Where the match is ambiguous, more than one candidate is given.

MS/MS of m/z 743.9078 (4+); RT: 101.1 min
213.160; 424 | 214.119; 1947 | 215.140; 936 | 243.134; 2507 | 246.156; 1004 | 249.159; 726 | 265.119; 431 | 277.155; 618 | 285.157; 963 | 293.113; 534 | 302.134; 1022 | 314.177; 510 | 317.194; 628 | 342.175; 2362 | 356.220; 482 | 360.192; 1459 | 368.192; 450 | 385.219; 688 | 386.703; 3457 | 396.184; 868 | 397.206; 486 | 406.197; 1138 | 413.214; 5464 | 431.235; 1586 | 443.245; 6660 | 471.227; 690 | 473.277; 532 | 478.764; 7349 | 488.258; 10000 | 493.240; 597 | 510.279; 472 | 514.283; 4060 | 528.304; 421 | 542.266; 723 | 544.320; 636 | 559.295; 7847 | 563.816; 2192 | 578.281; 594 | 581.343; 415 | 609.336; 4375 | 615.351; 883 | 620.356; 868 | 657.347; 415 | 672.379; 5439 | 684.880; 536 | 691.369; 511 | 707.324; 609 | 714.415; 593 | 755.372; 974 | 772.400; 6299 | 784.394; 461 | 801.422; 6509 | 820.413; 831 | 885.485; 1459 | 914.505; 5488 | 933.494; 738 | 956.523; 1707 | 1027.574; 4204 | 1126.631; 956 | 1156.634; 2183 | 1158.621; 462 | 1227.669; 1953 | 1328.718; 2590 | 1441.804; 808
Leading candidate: VGAGAPVYLAAVLWYLTAEILELAGNAAR
How sure: strong
Mods: none
Chemical formula: C139H218N34O38
Theoretical neutral mass: 2971.6171 Da
Error: -5.1 ppm
Cleavages seen: 13 of 28
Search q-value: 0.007
From protein: Histone H2A (LOC103665102, A0A452T0S5)
Position in protein: 44-72
Fragment ions:
  213.160 internal VL
  215.140 internal LT
  243.134 internal EI
  246.156 y(2)
  249.159 internal YL-CO
  277.155 internal YL
  285.157 b(4)
  302.134 internal TAE
  317.194 y(3)
  356.220 internal EIL
  360.192 internal PVY
  431.235 y(4)
  471.227 y(5)-NH3
  473.277 internal PVYL
  488.258 y(5)
  542.266 y(6)-NH3
  559.295 y(6)
  615.351 internal PVYLAA
  672.379 y(7)
  784.394 y(8)-NH3
  801.422 y(8)
  914.505 y(9)
  1156.634 y(11)
  1227.669 y(12)
  1328.718 y(13)
  1441.804 y(14)

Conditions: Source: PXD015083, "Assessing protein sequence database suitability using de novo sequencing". Hydrogel squeezed from ampullae of Lorenzini, diluted in PPS surfactant/Tris, reduced (TCEP), alkylated (iodoacetamide), trypsin digested overnight, acidified, MCX solid phase extraction; label-free data-dependent LC-MS/MS on Orbitrap. Sample details: organism: Leucoraja erinacea (little skate); material: ampullae of Lorenzini hydrogel; extract: tryptic digest, MCX solid phase extraction. Protein digestion was performed with trypsin. Ions fragmented via HCD.